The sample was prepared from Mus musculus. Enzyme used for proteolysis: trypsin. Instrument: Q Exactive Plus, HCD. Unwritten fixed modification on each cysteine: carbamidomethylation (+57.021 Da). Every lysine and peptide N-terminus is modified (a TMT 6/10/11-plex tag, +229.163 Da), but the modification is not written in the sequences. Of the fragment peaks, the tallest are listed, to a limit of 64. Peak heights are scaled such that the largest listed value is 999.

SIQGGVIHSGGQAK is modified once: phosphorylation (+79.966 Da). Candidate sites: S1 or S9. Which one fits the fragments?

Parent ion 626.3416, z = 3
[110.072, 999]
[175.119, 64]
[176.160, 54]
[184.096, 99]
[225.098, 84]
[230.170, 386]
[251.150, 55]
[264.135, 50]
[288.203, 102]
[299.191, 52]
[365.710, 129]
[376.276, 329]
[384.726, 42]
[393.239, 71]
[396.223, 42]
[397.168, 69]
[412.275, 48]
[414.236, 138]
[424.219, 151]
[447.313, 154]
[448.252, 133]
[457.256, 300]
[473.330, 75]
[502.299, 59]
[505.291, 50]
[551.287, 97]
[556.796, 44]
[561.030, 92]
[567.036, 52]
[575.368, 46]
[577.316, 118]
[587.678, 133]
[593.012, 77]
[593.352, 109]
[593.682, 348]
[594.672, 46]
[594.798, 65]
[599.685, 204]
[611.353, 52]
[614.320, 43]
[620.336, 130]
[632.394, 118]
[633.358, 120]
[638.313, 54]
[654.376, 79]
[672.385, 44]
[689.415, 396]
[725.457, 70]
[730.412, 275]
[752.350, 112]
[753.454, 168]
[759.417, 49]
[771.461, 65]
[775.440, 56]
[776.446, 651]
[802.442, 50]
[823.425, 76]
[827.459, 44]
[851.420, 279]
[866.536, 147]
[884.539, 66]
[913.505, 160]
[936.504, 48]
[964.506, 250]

site: S1 | peptide: S[+79.9663]IQGGVIHSGGQAK. Ion evidence (y7++ at 457.256, y6+ at 776.446 and b6+ at 851.420) fits S1, not S9.

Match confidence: almost certain, 99%
Ion assignments: 110.072 -> Imm-H, 225.098 -> HS internal, 230.170 -> intact tag, 251.150 -> IH internal, 376.276 -> y1+, 397.168 -> b1+, 412.275 -> b2-H3PO4+, 447.313 -> y2+, 448.252 -> y7-H2O++, 457.256 -> y7++, 502.299 -> b8-H3PO4++, 551.287 -> b8++, 575.368 -> y3+, 593.682 -> precursor-H3PO4+++, 594.798 -> b9++, 611.353 -> y11-H2O++, 620.336 -> precursor-H2O+++, 632.394 -> y4+, 638.313 -> b3+, 654.376 -> b5-H3PO4+, 672.385 -> y5-NH3+, 689.415 -> y5+, 752.350 -> b5+, 759.417 -> y6-NH3+, 776.446 -> y6+, 823.425 -> a6+, 851.420 -> b6+, 866.536 -> b7-H3PO4+, 913.505 -> y7+, 964.506 -> b7+